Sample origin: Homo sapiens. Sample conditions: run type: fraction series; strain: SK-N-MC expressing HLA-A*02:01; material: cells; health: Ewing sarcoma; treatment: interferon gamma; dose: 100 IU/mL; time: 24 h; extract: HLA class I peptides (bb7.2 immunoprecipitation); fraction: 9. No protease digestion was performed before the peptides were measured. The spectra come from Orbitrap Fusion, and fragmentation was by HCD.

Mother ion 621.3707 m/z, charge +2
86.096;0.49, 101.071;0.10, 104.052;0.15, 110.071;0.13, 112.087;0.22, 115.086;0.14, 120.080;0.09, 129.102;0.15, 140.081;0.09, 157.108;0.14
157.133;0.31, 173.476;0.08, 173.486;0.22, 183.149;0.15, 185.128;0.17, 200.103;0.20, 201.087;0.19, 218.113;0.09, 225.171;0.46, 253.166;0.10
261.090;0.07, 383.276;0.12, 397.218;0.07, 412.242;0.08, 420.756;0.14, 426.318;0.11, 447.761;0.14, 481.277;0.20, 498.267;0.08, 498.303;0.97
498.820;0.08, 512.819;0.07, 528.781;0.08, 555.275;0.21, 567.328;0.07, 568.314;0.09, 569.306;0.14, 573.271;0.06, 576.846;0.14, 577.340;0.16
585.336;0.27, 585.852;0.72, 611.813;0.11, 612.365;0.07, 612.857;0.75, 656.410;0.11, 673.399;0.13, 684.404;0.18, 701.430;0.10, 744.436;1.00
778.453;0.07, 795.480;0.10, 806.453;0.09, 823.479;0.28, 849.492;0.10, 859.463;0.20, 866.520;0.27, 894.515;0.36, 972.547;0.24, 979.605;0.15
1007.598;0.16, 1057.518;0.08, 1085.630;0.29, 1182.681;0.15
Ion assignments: 744.436 -> y7 | 498.303 -> b4 | 612.857 -> precursor-NH3++ | 86.096 -> immonium L/I | 894.515 -> b8-NH3 | 157.133 -> int AI-CO | 1085.630 -> y10 | 823.479 -> b7-NH3 | 585.336 -> b5 | 972.547 -> y9 | 112.087 -> immonium R-NH3 | 481.277 -> b4-NH3 | 859.463 -> y8 | 200.103 -> y2-H2O | 201.087 -> y2-NH3 | 684.404 -> b6 | 185.128 -> int AI | 1007.598 -> b9-NH3 | 447.761 -> b8-NH3++ | 576.846 -> b10++ | 420.756 -> b7++ | 383.276 -> b3 | 656.410 -> a6 | 101.071 -> immonium Q | 253.166 -> b2-NH3 | 568.314 -> b5-NH3 | 218.113 -> y2 | 412.242 -> b7-NH3++ | 512.819 -> b9++ | 612.365 -> precursor-H2O++ | 567.328 -> b5-H2O
Putative peptide: RLLDSVRAIQA (near certain, 99%)
PTMs: none
Precursor mass error: +1.4 ppm
Matched intensity: 61%
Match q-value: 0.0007
From protein: Gem-associated protein 4 (GEMIN4, P57678)
Order not shown by the fragments: A8-I9